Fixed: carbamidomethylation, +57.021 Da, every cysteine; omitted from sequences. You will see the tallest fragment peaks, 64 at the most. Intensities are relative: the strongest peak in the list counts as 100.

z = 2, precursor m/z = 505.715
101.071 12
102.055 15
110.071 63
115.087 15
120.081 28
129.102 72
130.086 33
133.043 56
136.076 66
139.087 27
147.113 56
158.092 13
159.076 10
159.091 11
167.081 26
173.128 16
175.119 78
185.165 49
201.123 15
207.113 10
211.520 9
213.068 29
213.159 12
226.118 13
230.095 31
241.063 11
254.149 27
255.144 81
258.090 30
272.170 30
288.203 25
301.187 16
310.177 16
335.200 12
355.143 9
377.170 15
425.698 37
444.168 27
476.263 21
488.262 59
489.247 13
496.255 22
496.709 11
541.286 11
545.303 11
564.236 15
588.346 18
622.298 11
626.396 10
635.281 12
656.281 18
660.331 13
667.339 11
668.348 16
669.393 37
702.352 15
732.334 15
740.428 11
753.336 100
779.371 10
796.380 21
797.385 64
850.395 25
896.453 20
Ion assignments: y1-H2O (129.10); y1-NH3 (130.09); a1 (133.04); Imm-Y (136.08); y1 (147.11); Imm-W (159.09); a2 (230.10); b2 (258.09); y2 (310.18); b3 (355.14); y5^2 (377.17); y6^2 (425.70); int. PCW (444.17); y3 (496.26); precursor-H2O^2 (496.71); y4 (656.28); y5 (753.34); y6 (850.40)
Putative peptide: CPPCWYK
Est. probability: 0.99
Next best: none in contention
Modifications: only the fixed ones; Formula: C46H63N11O11S2; Monoisotopic mass: 1009.4150 Da; Matched intensity: 38%; Bonds covered: 6 of 6; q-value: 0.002; Measured neutral mass: 1009.415 Da; Order not fixed by the main ion series: none

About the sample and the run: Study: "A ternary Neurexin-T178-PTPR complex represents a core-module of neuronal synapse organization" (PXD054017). Species in the dataset: Mus musculus and Rattus norvegicus. Conditions of this sample: material: brain membrane fraction; treatment: none (input membranes); method: Q Exactive HF-X, HCD top25. The protease used was trypsin. Ion dissociation was performed by HCD.